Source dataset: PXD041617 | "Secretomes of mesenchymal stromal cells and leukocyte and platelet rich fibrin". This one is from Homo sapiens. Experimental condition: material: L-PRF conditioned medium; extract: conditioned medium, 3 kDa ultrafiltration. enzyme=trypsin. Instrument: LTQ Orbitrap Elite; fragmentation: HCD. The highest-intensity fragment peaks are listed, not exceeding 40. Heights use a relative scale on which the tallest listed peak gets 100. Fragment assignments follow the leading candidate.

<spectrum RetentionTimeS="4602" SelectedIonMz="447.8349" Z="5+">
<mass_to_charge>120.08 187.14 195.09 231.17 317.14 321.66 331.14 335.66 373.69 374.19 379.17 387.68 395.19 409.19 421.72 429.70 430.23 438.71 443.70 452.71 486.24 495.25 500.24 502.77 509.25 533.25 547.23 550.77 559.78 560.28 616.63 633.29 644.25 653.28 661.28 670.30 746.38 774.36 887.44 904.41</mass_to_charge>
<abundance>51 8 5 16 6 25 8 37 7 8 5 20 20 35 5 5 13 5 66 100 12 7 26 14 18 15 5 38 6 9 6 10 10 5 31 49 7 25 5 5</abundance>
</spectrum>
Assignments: 231.17 y2, 502.77 y9 2+, 533.25 b4, 670.30 b5, 335.66 b5 2+, 409.19 b6 2+, 904.41 b7, 452.71 b7 2+, 509.25 b8 2+, 653.28 b5-NH3, 443.70 b7-H2O 2+, 500.24 b8-H2O 2+, 550.77 b9-H2O 2+, 195.09 internal-HG, 430.23 internal-TLNT, 120.08 imm(F)
Candidates, best first:
1. DRFNHFSLTLNTNHGHILV - fairly confident, 90%
Modified residues: none; Precursor error: +1.6 ppm; Matched intensity: 66%; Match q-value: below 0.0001; Protein: Glucose-6-phosphate isomerase (GPI, P06744); Position in protein: 35-53; Organism: Homo sapiens; Observed mass: 2234.138 Da; Cleavage: one end was not made by the enzyme; Order not shown by the fragments: D1-N4, T9-L10, N11-I17, L18-V19